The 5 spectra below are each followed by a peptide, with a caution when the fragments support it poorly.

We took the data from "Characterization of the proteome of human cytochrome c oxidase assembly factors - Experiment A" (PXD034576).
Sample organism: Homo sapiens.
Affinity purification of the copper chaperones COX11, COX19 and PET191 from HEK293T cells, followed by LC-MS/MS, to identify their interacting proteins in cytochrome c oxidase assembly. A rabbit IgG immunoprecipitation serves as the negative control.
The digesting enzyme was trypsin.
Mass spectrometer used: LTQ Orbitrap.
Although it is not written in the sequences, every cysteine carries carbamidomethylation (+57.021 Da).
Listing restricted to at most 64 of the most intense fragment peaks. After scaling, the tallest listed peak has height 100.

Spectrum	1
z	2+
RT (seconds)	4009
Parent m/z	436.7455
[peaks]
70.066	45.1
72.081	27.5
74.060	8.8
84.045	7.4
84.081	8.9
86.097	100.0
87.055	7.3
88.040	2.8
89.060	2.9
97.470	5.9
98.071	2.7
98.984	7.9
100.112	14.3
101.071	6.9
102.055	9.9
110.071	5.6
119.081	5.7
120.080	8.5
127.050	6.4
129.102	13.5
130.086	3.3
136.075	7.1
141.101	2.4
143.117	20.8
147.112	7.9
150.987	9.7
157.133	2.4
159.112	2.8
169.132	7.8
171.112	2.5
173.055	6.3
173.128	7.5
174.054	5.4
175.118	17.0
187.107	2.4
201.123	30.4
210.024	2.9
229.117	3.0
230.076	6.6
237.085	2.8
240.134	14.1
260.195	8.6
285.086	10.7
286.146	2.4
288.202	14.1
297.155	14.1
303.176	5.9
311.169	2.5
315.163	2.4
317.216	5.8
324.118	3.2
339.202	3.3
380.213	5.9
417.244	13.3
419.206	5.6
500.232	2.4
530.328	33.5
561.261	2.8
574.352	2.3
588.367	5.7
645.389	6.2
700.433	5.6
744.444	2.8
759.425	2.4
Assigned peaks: 175.118 is y1 +R, 288.202 is y2 +L, 417.244 is y3 +E, 530.328 is y4 +I, 700.433 is y6 +GL, 173.055 is b2 +GD, 230.076 is b3 +G, 84.045 is imm. E-H2O, 86.097 is imm. L/I, 88.040 is imm. D, 102.055 is imm. E
Top hit: GDGLIELR
Confidence in the match: near certain
Runners-up: none
Precursor mass error: +0.1 ppm
Protein's organism: Homo sapiens
Neutral mass: 871.476 Da
Specificity: one end was not made by the enzyme

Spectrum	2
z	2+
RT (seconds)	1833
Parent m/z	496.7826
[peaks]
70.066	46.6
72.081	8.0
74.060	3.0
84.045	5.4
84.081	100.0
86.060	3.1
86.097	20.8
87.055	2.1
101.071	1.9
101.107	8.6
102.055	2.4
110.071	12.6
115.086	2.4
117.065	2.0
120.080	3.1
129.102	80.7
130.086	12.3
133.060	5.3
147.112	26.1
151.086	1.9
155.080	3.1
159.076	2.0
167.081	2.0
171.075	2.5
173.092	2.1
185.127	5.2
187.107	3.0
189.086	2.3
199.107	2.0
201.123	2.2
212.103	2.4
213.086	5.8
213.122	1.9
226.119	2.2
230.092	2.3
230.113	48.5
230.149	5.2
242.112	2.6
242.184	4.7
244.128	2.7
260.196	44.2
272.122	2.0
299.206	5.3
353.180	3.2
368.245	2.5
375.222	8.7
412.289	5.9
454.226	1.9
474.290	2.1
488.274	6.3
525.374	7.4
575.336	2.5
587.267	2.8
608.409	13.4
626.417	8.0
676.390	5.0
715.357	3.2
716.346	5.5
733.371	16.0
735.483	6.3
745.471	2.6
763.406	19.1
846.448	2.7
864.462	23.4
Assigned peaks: 147.112 is y1 +K, 260.196 is y2 +L, 375.222 is y3 +D, 474.290 is y4 +V, 575.336 is y5 +T, 676.390 is y6 +T, 864.462 is y8 +TS, 230.149 is b2 +KT, 733.371 is b7, 846.448 is b8 +L, 129.102 is y1-H2O, 130.086 is y1-NH3, 242.184 is y2-H2O, 213.122 is b2-NH3, 715.357 is b7-H2O, 716.346 is b7-NH3, 101.107 is a1, 488.274 is precursor-NH3++, 72.081 is imm. V, 74.060 is imm. T, 84.081 is imm. K-NH3, 86.097 is imm. L/I
Top hit: KTSTTVDLK
Confidence in the match: near certain
Runners-up: none
Precursor mass error: -4.4 ppm
Neutral mass: 991.551 Da
Specificity: one end was not made by the enzyme

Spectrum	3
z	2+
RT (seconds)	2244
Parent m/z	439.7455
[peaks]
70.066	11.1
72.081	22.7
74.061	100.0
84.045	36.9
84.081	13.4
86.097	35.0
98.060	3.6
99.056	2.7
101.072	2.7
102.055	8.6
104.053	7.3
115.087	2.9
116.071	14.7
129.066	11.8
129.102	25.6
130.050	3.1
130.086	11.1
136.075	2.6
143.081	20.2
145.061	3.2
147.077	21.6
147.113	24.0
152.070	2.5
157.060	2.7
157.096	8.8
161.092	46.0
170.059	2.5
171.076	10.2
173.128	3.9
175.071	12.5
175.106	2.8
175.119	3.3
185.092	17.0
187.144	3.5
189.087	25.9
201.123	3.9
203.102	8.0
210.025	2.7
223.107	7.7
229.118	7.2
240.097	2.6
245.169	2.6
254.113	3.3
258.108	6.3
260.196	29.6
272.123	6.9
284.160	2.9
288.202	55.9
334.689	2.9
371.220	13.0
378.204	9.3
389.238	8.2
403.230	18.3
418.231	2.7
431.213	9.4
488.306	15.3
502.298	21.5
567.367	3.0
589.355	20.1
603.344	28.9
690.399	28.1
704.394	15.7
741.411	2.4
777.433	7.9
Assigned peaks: none made
Top hit: unknown
Neutral mass: 877.476 Da

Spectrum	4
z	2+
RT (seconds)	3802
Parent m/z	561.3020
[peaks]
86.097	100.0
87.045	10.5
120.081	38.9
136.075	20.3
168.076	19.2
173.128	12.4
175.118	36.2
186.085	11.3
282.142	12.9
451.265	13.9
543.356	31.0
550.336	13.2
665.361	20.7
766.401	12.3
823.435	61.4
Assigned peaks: 175.118 is y1 +R, 451.265 is y3 +YL, 550.336 is y4 +V, 665.361 is y5 +D, 766.401 is y6 +T, 823.435 is y7 +G, 186.085 is b2 +QG, 168.076 is b2-H2O, 282.142 is b3-NH3, 86.097 is imm. L/I, 136.075 is imm. Y
Top hit: QGIGTDVYLR
Confidence in the match: near certain
Runners-up: none
Precursor mass error: +1.6 ppm
Protein's organism: Homo sapiens
Neutral mass: 1120.589 Da
Specificity: one end was not made by the enzyme

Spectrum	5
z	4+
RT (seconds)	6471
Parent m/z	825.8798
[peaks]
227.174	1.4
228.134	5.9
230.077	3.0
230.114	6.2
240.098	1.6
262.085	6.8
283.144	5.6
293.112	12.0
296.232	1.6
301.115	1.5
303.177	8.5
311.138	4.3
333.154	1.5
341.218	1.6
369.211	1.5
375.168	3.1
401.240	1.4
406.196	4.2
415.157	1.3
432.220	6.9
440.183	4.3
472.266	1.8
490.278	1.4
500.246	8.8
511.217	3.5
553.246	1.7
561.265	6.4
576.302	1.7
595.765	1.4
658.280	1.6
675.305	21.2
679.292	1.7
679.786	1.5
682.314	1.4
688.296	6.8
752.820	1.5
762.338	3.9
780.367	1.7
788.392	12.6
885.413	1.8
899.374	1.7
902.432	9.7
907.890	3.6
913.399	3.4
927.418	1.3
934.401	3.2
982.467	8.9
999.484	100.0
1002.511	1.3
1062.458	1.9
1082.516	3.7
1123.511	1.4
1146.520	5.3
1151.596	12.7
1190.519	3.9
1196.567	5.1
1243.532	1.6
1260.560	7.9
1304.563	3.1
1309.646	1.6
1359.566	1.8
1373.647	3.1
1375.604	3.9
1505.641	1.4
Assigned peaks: 303.177 is y2 +QR, 432.220 is y3 +E, 561.265 is y4 +E, 675.305 is y5 +N, 788.392 is y6 +L, 902.432 is y7 +N, 999.484 is y8 +P, 500.246 is y8++, 1146.520 is y9 +M[Oxidation], 1260.560 is y10 +N, 1373.647 is y11 +L, 301.115 is b3 +ADN, 415.157 is b4 +N, 934.401 is b8, 1062.458 is b9 +Q, 1190.519 is b10 +Q, 595.765 is b10++, 1304.563 is b11 +N, 1375.604 is b12 +A, 688.296 is b12++, 907.890 is b15++ +FYE, 658.280 is y5-NH3, 885.413 is y7-NH3, 982.467 is y8-NH3, 1082.516 is y9-CH4SO, 1196.567 is y10-CH4SO, 1243.532 is y10-NH3, 1309.646 is y11-CH4SO, 679.292 is b12-H2O++, 679.786 is b12-NH3++, 1505.641 is b13-NH3, 752.820 is b13-H2O++, 899.374 is b15-NH3++, 227.174 is int(IL), 228.134 is int(LN), 230.077 is int(DN), 262.085 is int(NM[Oxidation]), 283.144 is int(FY-CO), 293.112 is int(YE), 311.138 is int(FY), 333.154 is int(NAF), 341.218 is int(ILN), 375.168 is int(LNM[Oxidation]), 406.196 is int(YEI), 440.183 is int(FYE), 511.217 is int(AFYE)
Top hit: ADNNFN[Deamidated]KEQQNAFYEILNM[Oxidation]PNLNEEQR
Confidence in the match: likely
Runners-up: ADNN[Deamidated]FNKEQQNAFYEILNM[Oxidation]PNLNEEQR, long shot
The doubt is over which residue is modified.
Protein's organism: Staphylococcus aureus
Neutral mass: 3299.490 Da